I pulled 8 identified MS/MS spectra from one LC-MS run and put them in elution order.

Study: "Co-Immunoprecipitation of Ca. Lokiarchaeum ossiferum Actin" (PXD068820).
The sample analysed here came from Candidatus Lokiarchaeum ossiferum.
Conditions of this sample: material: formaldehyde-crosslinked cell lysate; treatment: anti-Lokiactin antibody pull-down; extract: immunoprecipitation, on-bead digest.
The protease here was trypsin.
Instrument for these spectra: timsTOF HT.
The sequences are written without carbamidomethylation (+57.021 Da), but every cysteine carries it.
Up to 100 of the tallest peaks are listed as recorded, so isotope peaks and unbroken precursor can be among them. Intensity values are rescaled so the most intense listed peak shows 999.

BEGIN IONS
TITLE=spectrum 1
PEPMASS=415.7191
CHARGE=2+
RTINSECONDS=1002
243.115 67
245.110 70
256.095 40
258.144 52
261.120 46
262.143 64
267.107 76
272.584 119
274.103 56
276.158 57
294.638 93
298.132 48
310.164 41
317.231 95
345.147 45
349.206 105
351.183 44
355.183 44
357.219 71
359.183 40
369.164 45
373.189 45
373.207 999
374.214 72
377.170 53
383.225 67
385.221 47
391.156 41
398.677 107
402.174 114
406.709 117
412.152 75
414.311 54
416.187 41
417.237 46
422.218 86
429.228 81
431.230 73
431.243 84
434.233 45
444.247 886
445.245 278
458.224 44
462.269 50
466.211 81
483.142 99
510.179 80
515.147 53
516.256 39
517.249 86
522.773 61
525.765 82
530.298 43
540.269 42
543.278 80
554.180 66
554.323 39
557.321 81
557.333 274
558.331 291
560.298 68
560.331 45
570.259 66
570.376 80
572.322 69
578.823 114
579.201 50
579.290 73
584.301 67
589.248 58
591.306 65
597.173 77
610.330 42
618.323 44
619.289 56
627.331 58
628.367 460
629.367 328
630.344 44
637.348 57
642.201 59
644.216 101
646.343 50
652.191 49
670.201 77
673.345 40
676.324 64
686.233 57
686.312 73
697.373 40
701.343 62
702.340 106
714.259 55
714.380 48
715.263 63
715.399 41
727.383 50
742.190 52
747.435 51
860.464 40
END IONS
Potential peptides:
#1 DSAIAPEK [0.99]
Peak annotations:
256.095: b3-18
258.144: y2-18
274.103: b3
276.158: y2
373.207: y3
374.214: y3 iso1
406.709: p-18^2
444.247: y4
458.224: b5
557.333: y5
628.367: y6
629.367: y6 iso1
715.399: y7

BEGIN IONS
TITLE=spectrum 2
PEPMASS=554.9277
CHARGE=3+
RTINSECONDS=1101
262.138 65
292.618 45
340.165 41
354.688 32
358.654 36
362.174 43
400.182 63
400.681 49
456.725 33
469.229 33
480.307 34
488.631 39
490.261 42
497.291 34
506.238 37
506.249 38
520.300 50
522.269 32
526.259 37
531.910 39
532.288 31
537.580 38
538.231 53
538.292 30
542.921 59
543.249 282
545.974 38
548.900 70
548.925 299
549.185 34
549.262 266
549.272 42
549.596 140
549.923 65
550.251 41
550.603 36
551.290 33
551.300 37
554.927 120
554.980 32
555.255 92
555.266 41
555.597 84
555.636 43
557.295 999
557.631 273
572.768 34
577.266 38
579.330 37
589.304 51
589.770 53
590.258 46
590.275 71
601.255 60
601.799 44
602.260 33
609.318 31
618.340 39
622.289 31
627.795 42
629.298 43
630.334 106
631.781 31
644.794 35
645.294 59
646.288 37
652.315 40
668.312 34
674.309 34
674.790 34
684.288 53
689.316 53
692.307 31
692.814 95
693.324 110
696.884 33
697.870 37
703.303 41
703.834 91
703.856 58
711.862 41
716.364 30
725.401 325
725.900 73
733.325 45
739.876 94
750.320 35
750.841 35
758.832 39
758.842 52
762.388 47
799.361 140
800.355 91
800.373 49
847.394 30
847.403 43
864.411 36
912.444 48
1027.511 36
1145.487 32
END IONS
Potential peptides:
#1 EQVQHELPTHSDDK [0.98]
Peak annotations:
262.138: y2
292.618: y5-17^2
400.182: y7^2
400.681: y7^2 iso1
456.725: y8^2
469.229: y12^3
548.925: p-18^3
549.262: p-18^3 iso1
549.596: p-18^3 iso2
554.927: p^3
555.266: p^3 iso1
589.770: y10^2
590.275: y10^2 iso1
601.255: y5
602.260: y5 iso1
622.289: b5
644.794: y11-18^2
645.294: y11-17^2
684.288: y6-18
692.307: b12-18^2
692.814: b12-17^2
733.325: b6-18
750.320: b13-17^2
758.832: b13^2
758.842: y13-17^2
799.361: y7
847.394: b7-17
864.411: b7
912.444: y8

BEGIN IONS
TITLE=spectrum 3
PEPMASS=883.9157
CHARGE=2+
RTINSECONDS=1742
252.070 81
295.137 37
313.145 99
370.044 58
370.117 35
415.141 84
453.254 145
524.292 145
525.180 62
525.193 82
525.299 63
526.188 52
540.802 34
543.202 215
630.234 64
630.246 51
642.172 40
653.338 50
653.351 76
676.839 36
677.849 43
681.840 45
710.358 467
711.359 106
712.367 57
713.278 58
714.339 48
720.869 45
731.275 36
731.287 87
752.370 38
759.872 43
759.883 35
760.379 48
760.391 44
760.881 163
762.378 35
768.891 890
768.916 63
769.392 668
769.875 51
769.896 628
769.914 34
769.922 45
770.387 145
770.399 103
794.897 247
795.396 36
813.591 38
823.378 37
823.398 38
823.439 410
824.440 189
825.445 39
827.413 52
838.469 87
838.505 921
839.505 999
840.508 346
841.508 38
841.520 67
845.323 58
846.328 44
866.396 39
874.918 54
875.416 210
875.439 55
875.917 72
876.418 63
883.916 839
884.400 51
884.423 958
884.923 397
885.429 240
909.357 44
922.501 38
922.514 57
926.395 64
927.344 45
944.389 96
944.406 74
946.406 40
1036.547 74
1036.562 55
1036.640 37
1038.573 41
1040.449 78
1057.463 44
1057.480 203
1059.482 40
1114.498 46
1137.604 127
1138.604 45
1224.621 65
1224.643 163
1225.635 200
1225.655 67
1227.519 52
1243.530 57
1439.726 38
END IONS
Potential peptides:
#1 TM[+15.9949]HDALCVVASIYDR [0.85]
Peak annotations:
653.338: y5
759.872: y13^2
760.379: y13^2 iso1
823.439: y7
824.440: y7 iso1
825.445: y7 iso2
845.323: b7
846.328: b7 iso1
874.918: p-18^2
875.416: p-17^2
875.917: p-17^2 iso1
876.418: p-17^2 iso2
883.916: p^2
884.423: p^2 iso1
884.923: p^2 iso2
885.429: p^2 iso3
922.501: y8
926.395: b8-18
944.389: b8
1114.498: b10

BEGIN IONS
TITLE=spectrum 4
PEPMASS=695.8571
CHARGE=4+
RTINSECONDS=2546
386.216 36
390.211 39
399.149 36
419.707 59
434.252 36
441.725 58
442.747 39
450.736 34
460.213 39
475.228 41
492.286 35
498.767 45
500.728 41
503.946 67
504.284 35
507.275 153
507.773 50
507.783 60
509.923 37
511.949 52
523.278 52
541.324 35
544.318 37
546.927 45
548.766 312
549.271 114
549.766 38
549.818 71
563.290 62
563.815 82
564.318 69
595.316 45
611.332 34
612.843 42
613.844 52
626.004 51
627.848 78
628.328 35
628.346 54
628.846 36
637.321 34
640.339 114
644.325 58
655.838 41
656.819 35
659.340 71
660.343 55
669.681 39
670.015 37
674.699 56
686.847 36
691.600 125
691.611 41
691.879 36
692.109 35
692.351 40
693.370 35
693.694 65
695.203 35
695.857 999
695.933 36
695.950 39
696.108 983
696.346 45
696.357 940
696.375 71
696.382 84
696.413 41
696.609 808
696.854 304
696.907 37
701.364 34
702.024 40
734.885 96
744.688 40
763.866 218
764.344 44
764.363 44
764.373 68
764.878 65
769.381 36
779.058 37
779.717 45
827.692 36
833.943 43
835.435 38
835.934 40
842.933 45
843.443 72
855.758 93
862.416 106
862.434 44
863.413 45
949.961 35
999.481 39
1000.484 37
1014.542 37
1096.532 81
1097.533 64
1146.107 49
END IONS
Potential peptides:
#1 SGSSRPAKLEIQPWFPHSAEEVEAK [0.99]
Peak annotations:
386.216: b8^2
442.747: b9^2
475.228: b5
498.767: b10-17^2
507.275: b10^2
507.773: b10^2 iso1
548.766: y10^2
549.271: y10^2 iso1
563.815: b11^2
564.318: b11^2 iso1
627.848: b12^2
628.346: b12^2 iso1
628.846: b12^2 iso2
640.339: b17^3
691.600: p-17^4
695.857: p^4
696.108: p^4 iso1
696.357: p^4 iso2
763.866: y13^2
764.363: y13^2 iso1
764.373: y13^2 iso1
764.878: y13^2 iso2
779.058: b21^3
833.943: b15-18^2
842.933: b15^2
862.416: y8
863.413: y8 iso1
999.481: y9
1000.484: y9 iso1
1096.532: y10
1097.533: y10 iso1

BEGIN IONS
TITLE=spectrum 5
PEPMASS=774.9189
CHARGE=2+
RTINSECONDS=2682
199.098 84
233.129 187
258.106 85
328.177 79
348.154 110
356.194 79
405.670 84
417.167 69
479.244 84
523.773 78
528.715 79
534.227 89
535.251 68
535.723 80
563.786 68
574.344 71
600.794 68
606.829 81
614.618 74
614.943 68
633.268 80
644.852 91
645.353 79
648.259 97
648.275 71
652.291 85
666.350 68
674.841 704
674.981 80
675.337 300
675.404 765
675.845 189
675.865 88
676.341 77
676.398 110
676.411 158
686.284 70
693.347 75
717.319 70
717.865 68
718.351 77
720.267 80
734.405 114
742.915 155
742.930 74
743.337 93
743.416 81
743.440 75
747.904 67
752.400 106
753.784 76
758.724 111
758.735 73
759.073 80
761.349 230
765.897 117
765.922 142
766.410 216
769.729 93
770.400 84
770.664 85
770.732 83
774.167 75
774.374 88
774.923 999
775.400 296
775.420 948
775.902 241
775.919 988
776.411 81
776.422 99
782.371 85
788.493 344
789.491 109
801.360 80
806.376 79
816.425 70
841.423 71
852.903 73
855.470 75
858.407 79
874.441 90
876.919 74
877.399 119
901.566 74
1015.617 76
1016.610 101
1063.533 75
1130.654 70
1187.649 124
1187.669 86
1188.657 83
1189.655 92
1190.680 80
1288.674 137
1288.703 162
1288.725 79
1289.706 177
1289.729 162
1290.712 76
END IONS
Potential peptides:
#1 M[+15.9949]ITGDNLITATAIAK [0.99]
Peak annotations:
233.129: a2
534.227: b5
644.852: y13^2
645.353: y13^2 iso1
648.259: b6
675.404: y7
742.915: p-64^2
743.337: b7-18
743.416: p-64^2 iso1
761.349: b7
765.922: p-18^2
766.410: p-17^2
774.923: p^2
775.420: p^2 iso1
775.919: p^2 iso2
776.422: p^2 iso3
788.493: y8
789.491: y8 iso1
874.441: b8
901.566: y9
1015.617: y10
1130.654: y11
1187.669: y12
1288.703: y13
1289.706: y13 iso1
1290.712: y13 iso2

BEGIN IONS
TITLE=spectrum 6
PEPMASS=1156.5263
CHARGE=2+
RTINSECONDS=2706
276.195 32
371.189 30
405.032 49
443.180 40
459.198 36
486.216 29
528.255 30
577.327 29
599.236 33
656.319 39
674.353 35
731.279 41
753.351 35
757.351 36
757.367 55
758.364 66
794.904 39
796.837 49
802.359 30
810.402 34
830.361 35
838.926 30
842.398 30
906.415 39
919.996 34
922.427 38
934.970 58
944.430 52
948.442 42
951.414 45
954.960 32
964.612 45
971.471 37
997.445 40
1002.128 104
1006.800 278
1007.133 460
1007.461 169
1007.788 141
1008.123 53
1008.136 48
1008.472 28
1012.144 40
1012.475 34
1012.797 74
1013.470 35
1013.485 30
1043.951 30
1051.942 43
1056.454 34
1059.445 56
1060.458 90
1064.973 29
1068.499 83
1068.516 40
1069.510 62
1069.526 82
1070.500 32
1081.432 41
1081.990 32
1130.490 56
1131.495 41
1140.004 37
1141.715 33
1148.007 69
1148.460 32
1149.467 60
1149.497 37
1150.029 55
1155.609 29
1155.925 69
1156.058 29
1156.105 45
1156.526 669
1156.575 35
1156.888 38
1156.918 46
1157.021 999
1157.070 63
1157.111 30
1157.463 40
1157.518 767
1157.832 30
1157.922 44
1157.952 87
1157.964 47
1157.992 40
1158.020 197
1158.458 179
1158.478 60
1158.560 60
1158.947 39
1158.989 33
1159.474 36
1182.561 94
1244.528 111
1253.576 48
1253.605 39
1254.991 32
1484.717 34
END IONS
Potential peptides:
#1 LADADDDITEANPDVTGNYFR [0.90]
Peak annotations:
371.189: b4
486.216: b5
656.319: y5
757.367: y6
971.471: y8
1059.445: b10
1068.516: y9
1130.490: b11
1131.495: b11 iso1
1148.007: p-17^2
1156.526: p^2
1182.561: y10
1244.528: b12
1253.605: y11

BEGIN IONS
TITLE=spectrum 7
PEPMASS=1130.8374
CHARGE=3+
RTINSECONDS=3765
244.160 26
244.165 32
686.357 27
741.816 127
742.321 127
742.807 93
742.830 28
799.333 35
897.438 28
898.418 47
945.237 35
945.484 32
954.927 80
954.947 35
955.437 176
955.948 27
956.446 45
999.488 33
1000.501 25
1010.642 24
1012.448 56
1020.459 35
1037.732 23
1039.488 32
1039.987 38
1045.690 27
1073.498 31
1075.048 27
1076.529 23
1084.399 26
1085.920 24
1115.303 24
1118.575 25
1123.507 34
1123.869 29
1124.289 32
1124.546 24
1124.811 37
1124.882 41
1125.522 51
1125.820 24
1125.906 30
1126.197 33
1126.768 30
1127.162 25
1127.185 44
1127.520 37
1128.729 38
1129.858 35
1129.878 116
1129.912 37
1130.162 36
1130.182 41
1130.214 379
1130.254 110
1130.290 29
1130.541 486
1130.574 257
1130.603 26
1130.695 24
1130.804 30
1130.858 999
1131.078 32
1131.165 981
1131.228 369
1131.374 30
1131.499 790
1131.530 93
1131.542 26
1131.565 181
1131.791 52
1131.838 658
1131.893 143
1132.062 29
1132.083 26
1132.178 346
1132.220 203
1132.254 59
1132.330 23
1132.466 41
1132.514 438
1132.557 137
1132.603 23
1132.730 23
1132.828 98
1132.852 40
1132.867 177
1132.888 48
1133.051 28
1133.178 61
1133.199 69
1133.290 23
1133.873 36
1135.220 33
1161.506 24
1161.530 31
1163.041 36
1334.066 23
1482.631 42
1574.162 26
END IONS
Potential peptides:
#1 TRPELEWYFLDDDLDPADEGDYMCTVPK [0.90]
Peak annotations:
244.165: y2
741.816: y13^2
742.321: y13^2 iso1
799.333: y14^2
897.438: b14^2
898.418: y7
954.927: b15^2
955.437: b15^2 iso1
1124.811: p-18^3
1482.631: y13
1574.162: b26^2

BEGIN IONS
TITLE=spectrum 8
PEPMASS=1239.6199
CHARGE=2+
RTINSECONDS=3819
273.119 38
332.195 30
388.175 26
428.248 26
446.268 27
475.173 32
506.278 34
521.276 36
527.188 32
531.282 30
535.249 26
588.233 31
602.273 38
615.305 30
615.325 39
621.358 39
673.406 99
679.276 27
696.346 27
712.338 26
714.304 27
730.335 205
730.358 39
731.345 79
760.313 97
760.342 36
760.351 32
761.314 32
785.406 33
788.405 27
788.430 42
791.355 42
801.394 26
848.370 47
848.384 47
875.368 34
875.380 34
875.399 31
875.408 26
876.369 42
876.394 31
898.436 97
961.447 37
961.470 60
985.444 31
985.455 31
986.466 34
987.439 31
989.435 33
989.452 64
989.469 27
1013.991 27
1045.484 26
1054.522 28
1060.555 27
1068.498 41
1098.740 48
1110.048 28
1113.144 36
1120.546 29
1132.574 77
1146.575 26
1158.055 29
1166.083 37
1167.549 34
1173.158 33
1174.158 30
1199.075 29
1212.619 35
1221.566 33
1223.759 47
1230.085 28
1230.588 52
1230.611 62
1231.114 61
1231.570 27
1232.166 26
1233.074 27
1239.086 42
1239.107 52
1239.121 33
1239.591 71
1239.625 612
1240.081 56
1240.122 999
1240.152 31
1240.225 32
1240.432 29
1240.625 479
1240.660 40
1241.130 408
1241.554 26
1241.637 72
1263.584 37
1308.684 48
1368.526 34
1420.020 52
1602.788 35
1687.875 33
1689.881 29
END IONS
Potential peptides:
#1 FLASDDAAGITGQVMNVDGGLWLK [0.99]
Peak annotations:
332.195: b3
446.268: y3
673.406: y6
788.430: y7
791.355: b8
848.384: b9
961.470: b10
1132.574: y10
1166.083: y23^2
1230.588: b13-17
1230.611: p-18^2
1231.114: p-18^2 iso1
1239.625: p^2
1240.122: p^2 iso1
1687.875: y16